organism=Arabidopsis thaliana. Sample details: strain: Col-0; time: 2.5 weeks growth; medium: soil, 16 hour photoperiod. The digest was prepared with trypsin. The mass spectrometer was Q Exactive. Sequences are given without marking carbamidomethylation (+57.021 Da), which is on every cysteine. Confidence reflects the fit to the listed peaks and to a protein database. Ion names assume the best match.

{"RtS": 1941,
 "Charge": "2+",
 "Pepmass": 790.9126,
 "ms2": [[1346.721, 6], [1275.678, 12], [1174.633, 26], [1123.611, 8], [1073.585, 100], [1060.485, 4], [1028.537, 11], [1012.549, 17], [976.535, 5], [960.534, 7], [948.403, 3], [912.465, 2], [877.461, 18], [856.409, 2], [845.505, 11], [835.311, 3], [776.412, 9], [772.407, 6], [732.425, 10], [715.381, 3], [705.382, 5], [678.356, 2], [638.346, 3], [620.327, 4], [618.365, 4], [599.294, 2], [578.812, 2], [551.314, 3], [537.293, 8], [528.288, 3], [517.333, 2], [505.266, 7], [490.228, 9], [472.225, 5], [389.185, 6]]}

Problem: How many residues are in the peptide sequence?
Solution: Residues: 16.

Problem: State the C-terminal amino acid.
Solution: The residue is lysine (K).

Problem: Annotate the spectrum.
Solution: 389.185 = b4-H2O; 490.228 = b5-H2O; 505.266 = y5; 528.288 = y11-H2O++; 537.293 = y11++; 578.812 = y12-H2O++; 638.346 = y13++; 705.382 = y7; 776.412 = y8; 877.461 = y9; 976.535 = y10; 1073.585 = y11; 1174.633 = y12; 1275.678 = y13; 1346.721 = y14

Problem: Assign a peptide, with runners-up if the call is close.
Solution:
1) SFATTPVTASISVGDK 0.99